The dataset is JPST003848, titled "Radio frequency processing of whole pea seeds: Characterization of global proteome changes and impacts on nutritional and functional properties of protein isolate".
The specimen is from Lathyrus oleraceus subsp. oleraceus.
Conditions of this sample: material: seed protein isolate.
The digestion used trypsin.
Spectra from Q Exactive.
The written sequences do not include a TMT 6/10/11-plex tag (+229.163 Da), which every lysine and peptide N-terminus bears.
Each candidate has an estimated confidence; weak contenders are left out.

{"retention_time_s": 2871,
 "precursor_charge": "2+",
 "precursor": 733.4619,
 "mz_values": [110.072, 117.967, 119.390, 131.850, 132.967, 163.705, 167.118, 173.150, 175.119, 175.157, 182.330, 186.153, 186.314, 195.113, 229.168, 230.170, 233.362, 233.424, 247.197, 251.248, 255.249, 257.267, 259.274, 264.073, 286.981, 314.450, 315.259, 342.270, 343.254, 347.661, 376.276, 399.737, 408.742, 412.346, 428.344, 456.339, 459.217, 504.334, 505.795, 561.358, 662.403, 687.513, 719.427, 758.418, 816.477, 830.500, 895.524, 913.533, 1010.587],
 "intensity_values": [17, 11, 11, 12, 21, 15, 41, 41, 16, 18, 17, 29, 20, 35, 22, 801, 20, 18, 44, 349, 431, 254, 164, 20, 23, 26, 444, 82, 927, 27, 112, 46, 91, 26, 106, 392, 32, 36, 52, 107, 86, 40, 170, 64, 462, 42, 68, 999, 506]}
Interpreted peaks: y1 (376.276); y2 (504.334); y3 (561.358); y4 (662.403); y5 (719.427); y6 (816.477); y6 2+ (408.742); y7 (913.533); y8 (1010.587); y8 2+ (505.795); b1 (343.254); b2 (456.339); y6-H2O 2+ (399.737); y7-H2O (895.524); a1 (315.259); a2 (428.344); int. PP-CO (167.118); int. PP (195.113); intact tag (230.170)
Putative peptide: IIPPPGTGQK
Match probability: 0.99
Other candidates: none found
PTMs: only the fixed ones
Molecular formula: C62[13C]8H118N14[15N]2O17
Intensity explained: 74%
Backbone bonds with an ion: 9 of 9
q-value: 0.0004
From protein: 1,4-alpha-glucan-branching enzyme 1, chloroplastic/amyloplastic (SBEI, Q41058)
Location: 158-167
Protein's organism: Pisum sativum
Precursor neutral mass: 1464.909 Da
Order not fixed by the main ion series: none